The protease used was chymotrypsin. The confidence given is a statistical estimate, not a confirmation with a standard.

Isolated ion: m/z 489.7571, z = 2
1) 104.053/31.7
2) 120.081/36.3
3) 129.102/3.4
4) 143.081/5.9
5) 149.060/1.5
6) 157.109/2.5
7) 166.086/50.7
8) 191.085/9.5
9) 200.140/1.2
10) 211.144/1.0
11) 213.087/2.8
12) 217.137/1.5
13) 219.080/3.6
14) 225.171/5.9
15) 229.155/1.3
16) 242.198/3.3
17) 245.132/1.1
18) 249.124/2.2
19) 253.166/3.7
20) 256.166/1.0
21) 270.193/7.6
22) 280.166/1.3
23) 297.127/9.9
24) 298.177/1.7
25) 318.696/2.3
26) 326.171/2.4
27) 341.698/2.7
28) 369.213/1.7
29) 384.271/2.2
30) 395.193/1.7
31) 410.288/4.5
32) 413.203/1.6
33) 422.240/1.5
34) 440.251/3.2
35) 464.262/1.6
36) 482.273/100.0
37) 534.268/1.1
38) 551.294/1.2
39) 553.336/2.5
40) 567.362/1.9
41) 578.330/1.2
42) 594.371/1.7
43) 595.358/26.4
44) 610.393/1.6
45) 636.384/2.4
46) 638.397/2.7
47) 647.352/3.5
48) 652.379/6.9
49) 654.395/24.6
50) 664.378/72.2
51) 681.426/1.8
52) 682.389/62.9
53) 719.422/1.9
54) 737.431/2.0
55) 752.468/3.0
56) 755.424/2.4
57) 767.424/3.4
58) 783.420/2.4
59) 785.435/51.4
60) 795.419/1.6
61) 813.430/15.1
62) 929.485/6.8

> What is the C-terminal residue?
Phenylalanine (F).

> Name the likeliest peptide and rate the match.
RLPDISMF, high

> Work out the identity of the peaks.
166.086  y1
297.127  y2
270.193  b2
482.273  b4
595.358  b5
682.389  b6
341.698  b6 2+
813.430  b7
253.166  b2-NH3
464.262  b4-H2O
578.330  b5-NH3
664.378  b6-H2O
795.419  b7-H2O
242.198  a2
567.362  a5
654.395  a6
785.435  a7
191.085  int(SM-CO)
211.144  int(LP)
213.087  int(PD)
219.080  int(SM)
326.171  int(LPD)
413.203  int(PDIS)
104.053  Imm-M
120.081  Imm-F

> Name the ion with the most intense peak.
It is b4 at m/z 482.273: the first 4 residues (RLPD), charge 1+.